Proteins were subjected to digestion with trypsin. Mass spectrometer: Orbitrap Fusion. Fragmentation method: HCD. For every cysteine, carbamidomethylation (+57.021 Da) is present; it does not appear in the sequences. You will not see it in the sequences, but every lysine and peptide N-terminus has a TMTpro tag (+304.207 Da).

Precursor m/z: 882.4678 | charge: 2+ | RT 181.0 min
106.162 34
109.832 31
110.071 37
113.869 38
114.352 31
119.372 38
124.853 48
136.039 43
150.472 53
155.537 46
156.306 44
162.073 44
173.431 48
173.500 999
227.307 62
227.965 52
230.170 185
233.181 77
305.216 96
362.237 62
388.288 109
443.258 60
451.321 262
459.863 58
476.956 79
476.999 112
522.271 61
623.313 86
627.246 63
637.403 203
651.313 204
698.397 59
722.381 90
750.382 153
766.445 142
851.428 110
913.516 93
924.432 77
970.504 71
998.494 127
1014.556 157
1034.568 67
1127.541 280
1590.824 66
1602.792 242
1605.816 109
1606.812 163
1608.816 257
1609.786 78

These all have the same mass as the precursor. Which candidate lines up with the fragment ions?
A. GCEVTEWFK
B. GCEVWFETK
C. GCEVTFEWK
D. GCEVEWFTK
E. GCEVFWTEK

Chosen: C (GCEVTFEWK). b and y ions that find a matching peak: 8 for A, 6 for B, 12 for C, 7 for D and 6 for E.

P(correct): 0.99
Ion assignments:
- 451.321: y1
- 637.403: y2
- 766.445: y3
- 913.516: y4
- 1014.556: y5
- 362.237: b1
- 522.271: b2
- 651.313: b3
- 750.382: b4
- 851.428: b5
- 998.494: b6
- 1127.541: b7
- 623.313: a3
- 722.381: a4
- 970.504: a6
- 305.216: cleaved tag